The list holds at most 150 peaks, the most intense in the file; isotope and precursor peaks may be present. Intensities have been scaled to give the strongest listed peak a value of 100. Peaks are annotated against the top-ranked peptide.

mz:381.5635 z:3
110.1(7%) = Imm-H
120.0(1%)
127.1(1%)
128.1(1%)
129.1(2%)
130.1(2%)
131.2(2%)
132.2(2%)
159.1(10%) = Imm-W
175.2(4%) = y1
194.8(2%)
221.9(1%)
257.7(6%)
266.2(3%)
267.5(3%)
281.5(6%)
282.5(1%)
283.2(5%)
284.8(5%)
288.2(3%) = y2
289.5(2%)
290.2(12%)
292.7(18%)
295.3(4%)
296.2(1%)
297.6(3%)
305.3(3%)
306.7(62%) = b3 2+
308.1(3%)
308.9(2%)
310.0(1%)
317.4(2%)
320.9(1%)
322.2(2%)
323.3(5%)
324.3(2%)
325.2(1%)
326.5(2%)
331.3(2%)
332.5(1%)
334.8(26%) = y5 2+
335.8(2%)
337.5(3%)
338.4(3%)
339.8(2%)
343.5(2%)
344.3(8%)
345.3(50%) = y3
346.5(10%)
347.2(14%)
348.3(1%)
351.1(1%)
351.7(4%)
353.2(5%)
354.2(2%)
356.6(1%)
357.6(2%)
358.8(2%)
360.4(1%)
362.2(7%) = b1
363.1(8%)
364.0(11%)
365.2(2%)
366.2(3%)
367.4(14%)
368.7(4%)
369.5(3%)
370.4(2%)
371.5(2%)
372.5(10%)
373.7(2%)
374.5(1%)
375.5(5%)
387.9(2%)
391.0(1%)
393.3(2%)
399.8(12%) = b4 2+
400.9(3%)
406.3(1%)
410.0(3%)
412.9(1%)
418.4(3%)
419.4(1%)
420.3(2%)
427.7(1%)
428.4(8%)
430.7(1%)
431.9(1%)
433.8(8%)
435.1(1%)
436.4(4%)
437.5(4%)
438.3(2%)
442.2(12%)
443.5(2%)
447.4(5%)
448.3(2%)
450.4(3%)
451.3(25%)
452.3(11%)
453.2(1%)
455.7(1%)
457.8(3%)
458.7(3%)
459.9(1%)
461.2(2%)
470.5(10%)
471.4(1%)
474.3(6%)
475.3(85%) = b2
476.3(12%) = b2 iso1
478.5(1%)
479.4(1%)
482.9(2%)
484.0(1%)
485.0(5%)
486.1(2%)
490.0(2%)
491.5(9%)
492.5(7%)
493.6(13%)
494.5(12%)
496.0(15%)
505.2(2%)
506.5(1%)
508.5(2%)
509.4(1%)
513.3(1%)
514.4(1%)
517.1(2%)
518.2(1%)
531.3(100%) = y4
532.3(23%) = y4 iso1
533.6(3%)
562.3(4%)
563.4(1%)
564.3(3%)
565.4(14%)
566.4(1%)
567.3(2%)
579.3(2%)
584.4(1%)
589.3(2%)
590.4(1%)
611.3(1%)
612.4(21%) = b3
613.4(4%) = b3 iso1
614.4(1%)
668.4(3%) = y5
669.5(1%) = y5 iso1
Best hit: [TMTpro]-GLHWGLR, 98%
Chemical formula: C47[13C]7H84N14[15N]2O11
Theoretical neutral mass: 1141.6681 Da
Error: +0.5 ppm
Share of listed intensity explained: 46%
Protein: TLC domain-containing protein 2 (TLCD2, A6NGC4)

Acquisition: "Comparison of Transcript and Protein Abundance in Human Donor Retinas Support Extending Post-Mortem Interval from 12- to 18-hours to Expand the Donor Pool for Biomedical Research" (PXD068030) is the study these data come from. Source species: Homo sapiens. Experimental condition: material: retina (macular punch inferior to fovea); mixed in multiplex: post-mortem interval 12 h and 18 h, 7 donors; fraction: high pH fraction 31% acetonitrile. The proteins underwent trypsin digestion. Acquired on Orbitrap Eclipse with CID. Expect fragment mass errors of up to 0.5 m/z.